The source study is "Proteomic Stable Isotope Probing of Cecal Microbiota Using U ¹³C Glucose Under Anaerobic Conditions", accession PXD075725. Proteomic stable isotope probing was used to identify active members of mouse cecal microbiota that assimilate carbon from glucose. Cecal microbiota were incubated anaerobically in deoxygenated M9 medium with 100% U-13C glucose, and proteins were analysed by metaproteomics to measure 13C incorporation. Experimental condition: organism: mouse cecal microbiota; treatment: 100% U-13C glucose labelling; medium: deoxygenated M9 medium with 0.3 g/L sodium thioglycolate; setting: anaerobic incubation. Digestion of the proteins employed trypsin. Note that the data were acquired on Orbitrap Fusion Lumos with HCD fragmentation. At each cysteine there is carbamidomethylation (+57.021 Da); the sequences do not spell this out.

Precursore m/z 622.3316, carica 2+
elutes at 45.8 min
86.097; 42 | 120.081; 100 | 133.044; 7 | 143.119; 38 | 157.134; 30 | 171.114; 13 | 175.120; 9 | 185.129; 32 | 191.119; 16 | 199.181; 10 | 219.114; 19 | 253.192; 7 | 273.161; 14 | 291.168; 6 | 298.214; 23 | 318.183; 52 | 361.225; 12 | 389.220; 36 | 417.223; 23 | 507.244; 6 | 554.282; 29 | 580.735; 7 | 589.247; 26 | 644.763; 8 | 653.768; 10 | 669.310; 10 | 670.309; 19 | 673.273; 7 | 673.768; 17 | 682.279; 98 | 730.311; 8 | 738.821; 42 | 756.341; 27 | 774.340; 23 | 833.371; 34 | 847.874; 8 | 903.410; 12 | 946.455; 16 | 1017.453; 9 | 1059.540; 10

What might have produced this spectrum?
IALLYYTDGSK
Conf.: confident, 99%
Next best: nothing close

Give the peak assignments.
imm(L/I) 86.097
a2 157.134
b2 185.129
y3 291.168
b3 298.214
y5 507.244
y6 670.309
y7 833.371
y8 946.455
y9 1059.540
Looks chimeric with: GLFAIGECNFSDHGANR (3+), giving b2 171.114, y1 175.120, b3 318.183, b4 389.220, y4 417.223, y5 554.282, y6 669.310, y7 756.341, y8 903.410, y9 1017.453